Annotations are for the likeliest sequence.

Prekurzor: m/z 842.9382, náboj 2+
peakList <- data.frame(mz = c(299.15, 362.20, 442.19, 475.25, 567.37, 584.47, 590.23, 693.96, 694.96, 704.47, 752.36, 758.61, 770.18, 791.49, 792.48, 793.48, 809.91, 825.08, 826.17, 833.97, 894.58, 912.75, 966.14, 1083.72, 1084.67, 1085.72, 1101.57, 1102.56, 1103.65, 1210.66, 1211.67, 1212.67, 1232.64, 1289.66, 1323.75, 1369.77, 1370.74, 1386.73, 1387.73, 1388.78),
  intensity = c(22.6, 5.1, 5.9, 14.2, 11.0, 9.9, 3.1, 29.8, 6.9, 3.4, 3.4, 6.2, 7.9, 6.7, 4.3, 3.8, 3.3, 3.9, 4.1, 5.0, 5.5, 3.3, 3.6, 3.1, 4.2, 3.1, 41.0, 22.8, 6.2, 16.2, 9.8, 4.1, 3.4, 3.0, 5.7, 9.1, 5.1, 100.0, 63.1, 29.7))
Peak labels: 362.20 -> y3 +SQK; 475.25 -> y4 +L; 704.47 -> y6 +ND; 791.49 -> y7 +S; 1101.57 -> y10 +PNV; 1232.64 -> y11 +M; 1289.66 -> y12 +G; 1386.73 -> y13 +P; 693.96 -> y13 2+; 299.15 -> b2 +KK[Acetyl]; 584.47 -> b5 +PGM; 894.58 -> b8 +PNV; 1210.66 -> b11 +SND; 1323.75 -> b12 +L; 1083.72 -> y10-H2O; 1084.67 -> y10-NH3; 1369.77 -> y13-NH3; 567.37 -> b5-NH3; 833.97 -> parent-H2O 2+; 792.48 -> y7 isotope; 1085.72 -> y10-NH3 isotope; 1102.56 -> y10 isotope; 1211.67 -> b11 isotope; 1370.74 -> y13-NH3 isotope; 1387.73 -> y13 isotope
Best match: KK[Acetyl]PGMPNVSNDLSQK, 45%; K[Acetyl]KPGMPNVSNDLSQK, 45%; [Acetyl]-KKPGMPNVSNDLSQK, 5%
The fragments leave the site open.
Protein's organism: Homo sapiens

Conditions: Peptides were generated by digestion with trypsin. Precursors were fragmented using CID; instrument: LTQ Orbitrap Elite. Fragment masses are of low resolution, good to about 0.5 m/z.